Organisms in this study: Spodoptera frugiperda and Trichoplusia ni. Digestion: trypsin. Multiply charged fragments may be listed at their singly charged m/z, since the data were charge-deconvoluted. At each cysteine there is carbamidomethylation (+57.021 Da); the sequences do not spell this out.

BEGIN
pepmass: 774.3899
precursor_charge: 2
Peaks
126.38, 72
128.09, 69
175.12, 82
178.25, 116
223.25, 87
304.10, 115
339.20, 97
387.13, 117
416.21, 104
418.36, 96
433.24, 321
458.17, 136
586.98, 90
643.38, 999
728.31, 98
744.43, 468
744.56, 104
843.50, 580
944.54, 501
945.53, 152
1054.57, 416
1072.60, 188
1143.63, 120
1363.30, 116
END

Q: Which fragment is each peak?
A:
- 304.10: b3
- 339.20: int. PIQ
- 387.13: b4-H2O
- 416.21: y4-NH3
- 433.24: y4
- 458.17: b5-H2O
- 643.38: y6
- 744.43: y7
- 843.50: y8
- 944.54: y9
- 1072.60: y10
- 1143.63: y11

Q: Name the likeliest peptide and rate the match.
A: DGMTAQTVTPIQSAK (prob. 0.99)

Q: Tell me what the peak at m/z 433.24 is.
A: For m/z 433.24, the assignment is y4: the last 4 residues (QSAK), charge 1+.

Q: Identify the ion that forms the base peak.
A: Ion: y6. m/z: 643.38. Corresponds to the last 6 residues (PIQSAK), charge 1+.

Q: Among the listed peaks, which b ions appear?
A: b3.

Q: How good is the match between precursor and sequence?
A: m/z calculated: 774.3903. Resulting error: -0.6 ppm.